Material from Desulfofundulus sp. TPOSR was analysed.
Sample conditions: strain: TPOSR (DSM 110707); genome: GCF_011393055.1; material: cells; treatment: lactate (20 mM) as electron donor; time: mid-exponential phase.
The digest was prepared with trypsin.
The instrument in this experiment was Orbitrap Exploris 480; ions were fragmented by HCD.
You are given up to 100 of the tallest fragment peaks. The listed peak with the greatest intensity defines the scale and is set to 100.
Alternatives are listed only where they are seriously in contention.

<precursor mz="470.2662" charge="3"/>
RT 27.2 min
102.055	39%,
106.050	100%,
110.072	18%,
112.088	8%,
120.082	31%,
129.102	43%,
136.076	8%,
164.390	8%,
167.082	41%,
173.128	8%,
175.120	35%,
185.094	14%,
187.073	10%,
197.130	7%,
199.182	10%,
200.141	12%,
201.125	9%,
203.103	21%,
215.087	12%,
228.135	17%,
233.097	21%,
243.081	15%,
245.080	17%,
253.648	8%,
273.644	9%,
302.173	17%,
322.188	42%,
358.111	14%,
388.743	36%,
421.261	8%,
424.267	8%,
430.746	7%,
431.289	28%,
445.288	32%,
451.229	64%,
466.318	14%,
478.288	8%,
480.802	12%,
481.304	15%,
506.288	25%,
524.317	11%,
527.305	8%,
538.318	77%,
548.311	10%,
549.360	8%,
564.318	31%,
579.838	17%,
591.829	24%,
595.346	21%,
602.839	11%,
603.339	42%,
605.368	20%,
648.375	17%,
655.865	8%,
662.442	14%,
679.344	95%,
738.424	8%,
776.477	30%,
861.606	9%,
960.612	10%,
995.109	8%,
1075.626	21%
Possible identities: {"KLGHLLNIADEVS": "99%"}
Mods: none; Calculated monoisotopic mass: 1407.7722 Da; Error: +3.3 ppm; Matched intensity: 30%; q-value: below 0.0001; Source protein: Riboflavin biosynthesis protein RibBA (ribBA, A0A1M6KFX9); Neutral mass: 1407.777 Da; Order not fixed by the main ion series: K1-L5
Peaks accounted for: E immonium 102.06, y1 106.05, H immonium 110.07, b7++ 388.74, b8++ 445.29, b9++ 480.80, b10++ 538.32, b5 549.36, b11++ 602.84, b6 662.44, b7 776.48, b9 960.61, b10 1075.63